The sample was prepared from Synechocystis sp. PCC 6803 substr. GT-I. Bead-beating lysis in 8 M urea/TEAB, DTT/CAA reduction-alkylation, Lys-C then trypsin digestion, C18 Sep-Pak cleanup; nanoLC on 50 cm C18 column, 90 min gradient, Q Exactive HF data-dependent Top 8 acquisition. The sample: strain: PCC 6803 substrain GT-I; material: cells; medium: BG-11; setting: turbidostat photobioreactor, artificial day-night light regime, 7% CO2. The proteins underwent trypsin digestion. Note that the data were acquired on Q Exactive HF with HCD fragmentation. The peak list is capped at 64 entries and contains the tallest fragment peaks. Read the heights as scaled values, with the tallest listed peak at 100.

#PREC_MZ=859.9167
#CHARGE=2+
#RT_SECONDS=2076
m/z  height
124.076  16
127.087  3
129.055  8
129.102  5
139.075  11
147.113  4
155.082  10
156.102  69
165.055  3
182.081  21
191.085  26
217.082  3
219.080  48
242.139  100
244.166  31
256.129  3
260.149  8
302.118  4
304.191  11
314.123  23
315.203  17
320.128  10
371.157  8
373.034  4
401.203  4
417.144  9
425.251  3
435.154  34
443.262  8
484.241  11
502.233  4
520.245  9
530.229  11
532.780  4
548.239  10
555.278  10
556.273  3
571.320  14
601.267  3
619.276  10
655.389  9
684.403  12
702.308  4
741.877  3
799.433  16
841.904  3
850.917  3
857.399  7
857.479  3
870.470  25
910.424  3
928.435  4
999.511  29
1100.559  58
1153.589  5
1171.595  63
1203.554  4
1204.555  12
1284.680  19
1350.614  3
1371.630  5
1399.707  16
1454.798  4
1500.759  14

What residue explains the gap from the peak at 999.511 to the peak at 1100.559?
The spacing of 101.048 matches threonine (T), whose residue mass is 101.048.

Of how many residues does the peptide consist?
Residues: 16.

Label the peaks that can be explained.
y1 +K (147.113), y2 +P (244.166), y3 +A (315.203), y4 +Q (443.262), y5 +Q (571.320), y6 +I (684.403), y7 +D (799.433), y8 +A (870.470), y9 +E (999.511), y10 +T (1100.559), y11 +A (1171.595), y12 +L (1284.680), y13 +D (1399.707), y14 +T (1500.759), b2 +M[Oxidation]A (219.080), b3 +T (320.128), b4 +D (435.154), b5 +L (548.239), b6 +A (619.276), y1-H2O (129.102), y4-H2O (425.251), y11-H2O (1153.589), y14-H2O^2 (741.877), b2-CH4SO (155.082), b3-CH4SO (256.129), b3-H2O (302.118), b4-CH4SO (371.157), b4-H2O (417.144), b5-CH4SO (484.241), b5-H2O (530.229), b6-CH4SO (555.278), b6-H2O (601.267), b7-H2O (702.308), a2 (191.085), a5 (520.245), p-H2O^2 (850.917), internal-TD (217.082), internal-ATDL (401.203)

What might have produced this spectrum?
M[Oxidation]ATDLATEADIQQAPK
Probability correct: 99%

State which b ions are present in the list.
b2, b3, b4, b5 and b6.

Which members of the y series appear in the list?
y1, y2, y3, y4, y5, y6, y7, y8, y9, y10, y11, y12, y13 and y14.

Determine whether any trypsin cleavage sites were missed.
Zero.

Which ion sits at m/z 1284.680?
The peak at m/z 1284.680 belongs to y12, i.e. the last 12 residues (LATEADIQQAPK), charge 1+.